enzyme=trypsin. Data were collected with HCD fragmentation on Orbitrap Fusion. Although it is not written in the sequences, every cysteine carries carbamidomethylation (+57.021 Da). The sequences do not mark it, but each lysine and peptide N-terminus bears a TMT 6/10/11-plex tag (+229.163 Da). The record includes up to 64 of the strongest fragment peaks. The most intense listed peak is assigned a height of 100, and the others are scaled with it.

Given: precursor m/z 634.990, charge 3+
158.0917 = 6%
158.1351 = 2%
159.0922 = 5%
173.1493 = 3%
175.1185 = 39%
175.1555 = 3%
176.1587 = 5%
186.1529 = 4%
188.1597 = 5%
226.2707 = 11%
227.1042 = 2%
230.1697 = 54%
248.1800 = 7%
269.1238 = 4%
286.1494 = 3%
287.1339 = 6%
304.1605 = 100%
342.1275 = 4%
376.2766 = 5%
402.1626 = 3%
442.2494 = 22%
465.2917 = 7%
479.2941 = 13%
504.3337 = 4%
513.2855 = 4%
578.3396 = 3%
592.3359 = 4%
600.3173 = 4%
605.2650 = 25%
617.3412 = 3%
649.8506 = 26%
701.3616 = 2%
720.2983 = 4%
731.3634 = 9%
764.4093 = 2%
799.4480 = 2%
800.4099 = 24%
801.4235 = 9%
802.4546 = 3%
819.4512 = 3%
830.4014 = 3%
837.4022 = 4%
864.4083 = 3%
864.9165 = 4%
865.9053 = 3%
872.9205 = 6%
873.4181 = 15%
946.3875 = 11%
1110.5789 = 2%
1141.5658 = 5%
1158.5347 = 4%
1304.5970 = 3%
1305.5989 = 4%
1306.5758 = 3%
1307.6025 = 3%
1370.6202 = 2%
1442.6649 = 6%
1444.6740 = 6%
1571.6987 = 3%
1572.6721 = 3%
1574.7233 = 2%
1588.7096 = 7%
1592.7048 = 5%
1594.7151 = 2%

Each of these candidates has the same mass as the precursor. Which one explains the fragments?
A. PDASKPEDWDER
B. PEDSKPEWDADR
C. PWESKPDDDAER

Candidate A.

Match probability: 99%
Peak identities: 304.1605: y2, 230.1697: whole tag, 175.1185: y1, 649.8506: b8²⁺, 605.2650: y4, 800.4099: b10²⁺, 442.2494: b2, 479.2941: b5²⁺, 946.3875: y7, 731.3634: y10²⁺, 287.1339: y2-NH3, 158.0917: y1-NH3, 1444.6740: y10-NH3, 159.0922: immonium W, 720.2983: y5, 342.1275: int(PED), 864.9165: b11²⁺, 513.2855: b3, 600.3173: b4, 592.3359: b7²⁺, 286.1494: y2-H2O, 402.1626: y3-NH3, 227.1042: int(PE)